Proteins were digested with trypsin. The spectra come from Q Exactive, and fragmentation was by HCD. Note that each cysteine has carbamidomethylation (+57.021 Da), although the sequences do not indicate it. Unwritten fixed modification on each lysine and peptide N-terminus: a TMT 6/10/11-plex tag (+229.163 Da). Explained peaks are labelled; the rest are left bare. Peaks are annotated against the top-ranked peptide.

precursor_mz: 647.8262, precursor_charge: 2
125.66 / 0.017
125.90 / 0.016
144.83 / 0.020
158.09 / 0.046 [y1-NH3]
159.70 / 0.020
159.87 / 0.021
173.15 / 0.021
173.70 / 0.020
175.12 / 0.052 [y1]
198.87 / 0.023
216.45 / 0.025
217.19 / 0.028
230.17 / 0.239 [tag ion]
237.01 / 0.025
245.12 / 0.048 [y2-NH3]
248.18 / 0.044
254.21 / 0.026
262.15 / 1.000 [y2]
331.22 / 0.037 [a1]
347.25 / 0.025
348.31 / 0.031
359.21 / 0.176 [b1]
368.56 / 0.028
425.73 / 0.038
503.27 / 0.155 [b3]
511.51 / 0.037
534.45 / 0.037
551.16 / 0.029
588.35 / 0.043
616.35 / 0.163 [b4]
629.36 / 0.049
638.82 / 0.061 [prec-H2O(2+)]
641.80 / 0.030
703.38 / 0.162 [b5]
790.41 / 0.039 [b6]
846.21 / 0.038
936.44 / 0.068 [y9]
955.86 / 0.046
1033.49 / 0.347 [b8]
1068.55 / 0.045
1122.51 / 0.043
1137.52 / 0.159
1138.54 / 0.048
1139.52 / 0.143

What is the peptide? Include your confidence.
EGSLSSQDSR [0.99]

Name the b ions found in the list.
b1, b3, b4, b5, b6 and b8.